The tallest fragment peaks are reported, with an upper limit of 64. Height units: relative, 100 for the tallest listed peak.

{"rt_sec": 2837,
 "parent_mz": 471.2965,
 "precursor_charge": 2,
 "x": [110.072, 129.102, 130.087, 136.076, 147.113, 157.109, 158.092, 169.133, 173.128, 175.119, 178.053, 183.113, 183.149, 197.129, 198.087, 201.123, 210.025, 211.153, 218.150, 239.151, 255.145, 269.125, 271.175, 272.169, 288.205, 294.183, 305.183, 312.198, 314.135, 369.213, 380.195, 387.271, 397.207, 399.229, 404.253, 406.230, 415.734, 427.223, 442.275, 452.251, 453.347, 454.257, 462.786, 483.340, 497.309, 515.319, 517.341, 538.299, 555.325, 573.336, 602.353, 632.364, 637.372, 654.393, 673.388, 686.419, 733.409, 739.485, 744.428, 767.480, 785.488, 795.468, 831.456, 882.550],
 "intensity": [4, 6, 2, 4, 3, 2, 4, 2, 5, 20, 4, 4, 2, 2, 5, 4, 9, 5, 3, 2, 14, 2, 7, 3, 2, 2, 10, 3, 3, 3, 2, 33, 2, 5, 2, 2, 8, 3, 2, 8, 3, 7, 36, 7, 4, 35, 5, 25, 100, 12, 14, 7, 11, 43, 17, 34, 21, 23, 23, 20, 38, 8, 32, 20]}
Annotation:
y1 +R 175.119
y2 +L 288.205
y3 +V 387.271
y5 +AD 573.336
y6 +L 686.419
y7 +V 785.488
b5 555.325
b6 +V 654.393
b7 +L 767.480
y1-H2O 157.109
y1-NH3 158.092
y2-NH3 271.175
b2-NH3 239.151
b5-NH3 538.299
b6-NH3 637.372
a7 739.485
p-NH3++ 462.786
Top hit: RVLADVLR [99%]
Modifications: none | Elemental formula: C41H76N14O11 | Theoretical neutral mass: 940.5818 Da | Precursor error: -3.6 ppm | Matched intensity: 55% | Bonds covered: 6 of 7 | Protein match: Glycerol-3-phosphate acyltransferase (CHLRE_06g273250v5, H9CTH0) | Protein positions: 399-406 | Taxon: Chlamydomonas reinhardtii

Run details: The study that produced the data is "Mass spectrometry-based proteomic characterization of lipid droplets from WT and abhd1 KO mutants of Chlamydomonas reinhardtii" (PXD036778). The specimen is from Chlamydomonas reinhardtii. Proteolysis was carried out with trypsin. Mass spectrometer: Q Exactive HF.